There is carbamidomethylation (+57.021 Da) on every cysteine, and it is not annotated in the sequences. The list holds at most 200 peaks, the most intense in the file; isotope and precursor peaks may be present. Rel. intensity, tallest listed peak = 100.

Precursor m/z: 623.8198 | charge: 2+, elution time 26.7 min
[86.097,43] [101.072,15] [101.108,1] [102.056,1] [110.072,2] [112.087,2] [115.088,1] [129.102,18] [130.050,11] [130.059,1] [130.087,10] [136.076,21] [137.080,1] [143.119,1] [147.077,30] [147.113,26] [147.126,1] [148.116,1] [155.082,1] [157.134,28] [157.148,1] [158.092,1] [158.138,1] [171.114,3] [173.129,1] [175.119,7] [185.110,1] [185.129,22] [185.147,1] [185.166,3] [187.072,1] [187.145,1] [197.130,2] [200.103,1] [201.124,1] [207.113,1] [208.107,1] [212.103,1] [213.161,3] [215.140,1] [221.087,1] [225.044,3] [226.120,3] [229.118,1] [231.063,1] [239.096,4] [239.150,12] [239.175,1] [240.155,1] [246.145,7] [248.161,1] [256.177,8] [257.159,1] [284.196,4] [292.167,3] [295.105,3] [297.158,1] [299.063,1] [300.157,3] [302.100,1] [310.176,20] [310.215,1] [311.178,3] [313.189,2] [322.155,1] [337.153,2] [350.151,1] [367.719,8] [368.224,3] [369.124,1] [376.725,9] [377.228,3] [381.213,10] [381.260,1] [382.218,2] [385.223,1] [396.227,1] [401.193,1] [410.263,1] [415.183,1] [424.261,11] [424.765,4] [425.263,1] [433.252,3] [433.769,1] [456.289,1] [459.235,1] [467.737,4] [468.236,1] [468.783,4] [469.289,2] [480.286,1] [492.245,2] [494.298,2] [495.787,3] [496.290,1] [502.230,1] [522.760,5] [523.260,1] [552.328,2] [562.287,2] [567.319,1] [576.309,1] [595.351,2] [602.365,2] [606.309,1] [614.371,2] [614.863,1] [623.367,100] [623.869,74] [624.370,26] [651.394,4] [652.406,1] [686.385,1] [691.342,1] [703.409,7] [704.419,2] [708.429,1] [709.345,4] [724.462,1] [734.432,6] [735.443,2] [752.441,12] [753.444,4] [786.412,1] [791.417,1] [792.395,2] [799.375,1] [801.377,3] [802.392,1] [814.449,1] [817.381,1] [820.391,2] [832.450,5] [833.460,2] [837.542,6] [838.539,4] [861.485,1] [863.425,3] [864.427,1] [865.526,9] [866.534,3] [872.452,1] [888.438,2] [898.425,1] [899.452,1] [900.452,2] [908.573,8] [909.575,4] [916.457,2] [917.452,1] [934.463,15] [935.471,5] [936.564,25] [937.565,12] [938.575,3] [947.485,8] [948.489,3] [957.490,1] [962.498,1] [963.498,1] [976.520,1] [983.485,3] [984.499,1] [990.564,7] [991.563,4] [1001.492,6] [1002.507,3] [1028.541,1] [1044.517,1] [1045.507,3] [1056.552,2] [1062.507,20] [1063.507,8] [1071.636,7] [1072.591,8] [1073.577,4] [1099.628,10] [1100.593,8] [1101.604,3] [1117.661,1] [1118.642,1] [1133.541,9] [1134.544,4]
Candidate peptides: {"LADDETRVTVQ": "near certain, 99%"}
Mods: none
Chemical formula: C51H87N15O21
Theoretical neutral mass: 1245.6201 Da
Cleavages seen: 10 of 10
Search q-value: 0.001
Protein match: Coenzyme Q-binding protein COQ10 START domain-containing protein (FRAAL6787, Q0RAY0)
Taxon: Frankia alni
Measured neutral mass: 1245.625 Da
Residues the ladder does not order: none
Interpreted peaks: 86.097 (imm L/I); 101.072 (imm Q); 102.056 (imm E); 112.087 (imm R-NH3); 130.050 (y1-NH3); 147.077 (y1); 157.134 (a2); 158.138 (a2 iso1); 185.129 (b2); 229.118 (y2-NH3); 246.145 (y2); 300.157 (b3); 302.100 (internal-ADD); 401.193 (b7^2+); 415.183 (b4); 492.245 (b9-H2O^2+); 502.230 (internal-DETR); 522.760 (y9-H2O^2+); 523.260 (y9-H2O^2+ iso1); 602.365 (y5); 686.385 (y6-NH3); 703.409 (y6); 801.377 (b7); 814.449 (y7-H2O); 832.450 (y7); 833.460 (y7 iso1); 872.452 (a8); 900.452 (b8); 947.485 (y8); 948.489 (y8 iso1); 983.485 (b9-H2O); 1001.492 (b9); 1062.507 (y9); 1063.507 (y9 iso1); 1133.541 (y10); 1134.544 (y10 iso1)

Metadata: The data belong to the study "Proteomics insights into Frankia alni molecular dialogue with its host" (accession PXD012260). The sample was sourced from Frankia alni ACN14a. Sample details: strain: ACN14a. Proteolytic enzyme: trypsin. These spectra were measured on Q Exactive.